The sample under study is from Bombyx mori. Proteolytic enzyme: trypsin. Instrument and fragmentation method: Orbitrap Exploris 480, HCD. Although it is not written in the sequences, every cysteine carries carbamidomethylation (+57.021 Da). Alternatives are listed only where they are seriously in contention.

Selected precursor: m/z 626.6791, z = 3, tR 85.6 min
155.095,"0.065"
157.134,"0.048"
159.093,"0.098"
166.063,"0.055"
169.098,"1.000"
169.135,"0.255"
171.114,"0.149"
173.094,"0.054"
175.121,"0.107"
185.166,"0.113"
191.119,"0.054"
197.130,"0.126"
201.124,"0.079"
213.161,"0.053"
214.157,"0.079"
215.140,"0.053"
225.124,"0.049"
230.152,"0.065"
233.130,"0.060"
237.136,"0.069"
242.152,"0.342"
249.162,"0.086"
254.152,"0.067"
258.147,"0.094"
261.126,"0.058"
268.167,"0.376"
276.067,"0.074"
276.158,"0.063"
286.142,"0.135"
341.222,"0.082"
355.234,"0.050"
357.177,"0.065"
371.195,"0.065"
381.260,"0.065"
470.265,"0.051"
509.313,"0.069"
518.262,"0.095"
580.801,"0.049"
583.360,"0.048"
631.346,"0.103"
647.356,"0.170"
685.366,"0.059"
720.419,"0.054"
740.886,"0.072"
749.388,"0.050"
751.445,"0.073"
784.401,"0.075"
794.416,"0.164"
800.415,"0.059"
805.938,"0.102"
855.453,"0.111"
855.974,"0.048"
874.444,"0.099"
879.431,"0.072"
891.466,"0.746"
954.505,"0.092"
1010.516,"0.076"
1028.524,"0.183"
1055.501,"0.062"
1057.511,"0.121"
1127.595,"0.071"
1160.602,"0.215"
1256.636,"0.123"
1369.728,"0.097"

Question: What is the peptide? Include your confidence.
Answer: PAVLQIEVHPYLNQEK - 0.99

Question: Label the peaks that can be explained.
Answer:
- y2, 276.158
- y4, 518.262
- y5, 631.346
- y6, 794.416
- y7, 891.466
- y8, 1028.524
- y9, 1127.595
- y10, 1256.636
- y11, 1369.728
- y11++, 685.366
- y12++, 749.388
- y13++, 805.938
- b2, 169.098
- b3, 268.167
- b5, 509.313
- b7, 751.445
- y2-H2O, 258.147
- y7-NH3, 874.444
- y8-H2O, 1010.516
- y12-NH3++, 740.886
- internal-AV, 171.114
- internal-VL-CO, 185.166
- internal-VL, 213.161
- internal-LQ-CO, 214.157
- internal-PY-CO, 233.130
- internal-VH, 237.136
- internal-LQ, 242.152
- internal-PY, 261.126
- internal-VLQ, 341.222
- internal-LQI, 355.234
- internal-QIE, 371.195
- internal-QIEV, 470.265

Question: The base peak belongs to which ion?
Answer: What appears at m/z 169.098 is b2, namely the first 2 residues (PA), charge 1+.

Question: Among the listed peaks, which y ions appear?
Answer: y2, y4, y5, y6, y7, y8, y9, y10, y11, y12 and y13.

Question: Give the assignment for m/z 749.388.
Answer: The identity of the m/z 749.388 peak is y12++: the last 12 residues (QIEVHPYLNQEK), charge 2+.